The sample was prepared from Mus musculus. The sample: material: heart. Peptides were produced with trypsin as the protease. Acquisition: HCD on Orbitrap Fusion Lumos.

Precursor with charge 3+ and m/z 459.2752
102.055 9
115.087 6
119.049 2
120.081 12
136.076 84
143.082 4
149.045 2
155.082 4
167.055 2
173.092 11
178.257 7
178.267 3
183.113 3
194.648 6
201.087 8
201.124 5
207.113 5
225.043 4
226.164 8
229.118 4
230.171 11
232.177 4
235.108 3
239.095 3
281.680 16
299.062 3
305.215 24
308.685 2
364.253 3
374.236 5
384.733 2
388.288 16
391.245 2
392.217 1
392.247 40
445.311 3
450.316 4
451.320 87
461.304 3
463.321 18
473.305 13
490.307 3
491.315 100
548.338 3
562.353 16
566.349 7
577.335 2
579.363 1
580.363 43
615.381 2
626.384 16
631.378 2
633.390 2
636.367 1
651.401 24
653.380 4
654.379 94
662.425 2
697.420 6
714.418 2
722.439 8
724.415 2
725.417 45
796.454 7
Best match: [TMTpro]-SVYAAEK[TMTpro]
ID confidence: 99%
Elemental formula: C50[13C]14H104N10[15N]4O18 | Mass error: +2.4 ppm | Intensity explained: 83% | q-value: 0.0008 | Order not fixed by the main ion series: none
Ion assignments: [(102.055, "Imm-E"), (115.087, "internal AA-CO"), (136.076, "Imm-Y"), (143.082, "internal AA"), (173.092, "internal AE-CO"), (201.087, "internal AE"), (207.113, "internal YA-CO"), (226.164, "y1^2"), (235.108, "internal YA"), (281.680, "y2-H2O^2"), (305.215, "tag ion"), (364.253, "a1"), (392.247, "b1"), (451.320, "y1"), (463.321, "a2"), (473.305, "b2-H2O"), (491.315, "b2"), (562.353, "y2-H2O"), (580.363, "y2"), (626.384, "a3"), (633.390, "y3-H2O"), (636.367, "b3-H2O"), (651.401, "y3"), (654.379, "b3"), (697.420, "a4"), (722.439, "y4"), (725.417, "b4"), (796.454, "b5")]